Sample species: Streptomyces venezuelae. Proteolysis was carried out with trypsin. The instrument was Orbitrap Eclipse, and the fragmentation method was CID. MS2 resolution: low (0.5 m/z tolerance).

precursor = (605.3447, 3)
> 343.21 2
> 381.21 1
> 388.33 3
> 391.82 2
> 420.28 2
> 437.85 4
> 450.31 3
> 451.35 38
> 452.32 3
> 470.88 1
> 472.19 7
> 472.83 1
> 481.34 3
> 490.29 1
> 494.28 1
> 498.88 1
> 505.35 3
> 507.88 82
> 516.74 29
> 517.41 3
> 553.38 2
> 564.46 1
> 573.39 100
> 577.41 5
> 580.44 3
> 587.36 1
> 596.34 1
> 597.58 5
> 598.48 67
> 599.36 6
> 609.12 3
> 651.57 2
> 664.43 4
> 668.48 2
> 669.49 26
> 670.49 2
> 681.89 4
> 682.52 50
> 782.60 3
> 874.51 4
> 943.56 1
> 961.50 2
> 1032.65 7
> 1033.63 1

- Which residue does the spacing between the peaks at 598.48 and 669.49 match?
  A difference of 71.01 is observed; it matches alanine (A), residue mass 71.04.

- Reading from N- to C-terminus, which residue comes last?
  The residue is lysine (K).

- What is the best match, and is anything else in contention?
  1) (tmtpro)-DDEPLSALAFK(tmtpro) - confident

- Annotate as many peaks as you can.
  437.85 b5 2+, 451.35 y1, 452.32 y1 iso1, 481.34 b6 2+, 507.88 b7-H2O 2+, 516.74 b7 2+, 573.39 b8 2+, 580.44 y2-H2O, 598.48 y2, 599.36 y2 iso1, 609.12 b9 2+, 664.43 b3, 669.49 y3, 670.49 y3 iso1, 682.52 b10 2+, 782.60 y4, 874.51 b5, 1032.65 b7, 1033.63 b7 iso1

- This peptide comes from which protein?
  Elongation factor G (fusA, A0A5P2AW13), residues 318 to 328.

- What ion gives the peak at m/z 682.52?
  Identity of m/z 682.52: b10 2+ - the first 10 residues (DDEPLSALAF), charge 2+.